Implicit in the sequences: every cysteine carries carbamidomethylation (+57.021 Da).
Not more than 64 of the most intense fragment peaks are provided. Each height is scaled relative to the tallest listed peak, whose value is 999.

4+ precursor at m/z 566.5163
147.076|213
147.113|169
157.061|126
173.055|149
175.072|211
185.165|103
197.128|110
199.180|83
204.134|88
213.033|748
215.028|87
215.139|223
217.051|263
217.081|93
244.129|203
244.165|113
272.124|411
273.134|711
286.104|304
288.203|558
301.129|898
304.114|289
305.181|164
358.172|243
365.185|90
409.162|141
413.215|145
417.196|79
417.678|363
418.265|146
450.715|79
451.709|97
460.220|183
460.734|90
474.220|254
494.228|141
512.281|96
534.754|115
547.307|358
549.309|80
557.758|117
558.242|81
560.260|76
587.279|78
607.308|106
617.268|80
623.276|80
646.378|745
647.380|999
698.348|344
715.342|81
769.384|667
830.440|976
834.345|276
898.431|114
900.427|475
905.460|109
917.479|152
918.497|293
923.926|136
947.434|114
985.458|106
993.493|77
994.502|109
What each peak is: 147.076 = a2; 147.113 = y1; 157.061 = b2-H2O; 175.072 = b2; 286.104 = b3-H2O; 304.114 = b3; 413.215 = y3; 417.196 = b4; 450.715 = y8 2+; 512.281 = y4; 617.268 = b11-NH3 2+; 698.348 = y6; 769.384 = y7; 900.427 = y8; 923.926 = y16 2+
Leading candidate: SSELPENHNQNIMAGEVHEK
Estimated confidence: fairly high, 90%
Mods: none | Elemental formula: C93H147N29O35S | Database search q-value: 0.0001 | From protein: Nesprin-2 (SYNE2, F1MF78) | Position in protein: 705-724 | Taxon: Bos taurus | Neutral mass: 2262.036 Da
Apparently also in the isolation window: M[+15.9949]SQYLESMK, charge 2, m/z 566.75; its peaks: 365.185 = y3; 494.228 = y4; 607.308 = y5; 898.431 = y7

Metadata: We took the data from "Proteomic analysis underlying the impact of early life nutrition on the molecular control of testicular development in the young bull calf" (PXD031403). Sample organism: Bos taurus. Experimental condition: material: testes parenchyma. Proteins were proteolysed with trypsin. The measurements used Q Exactive as the mass spectrometer and HCD for fragmentation.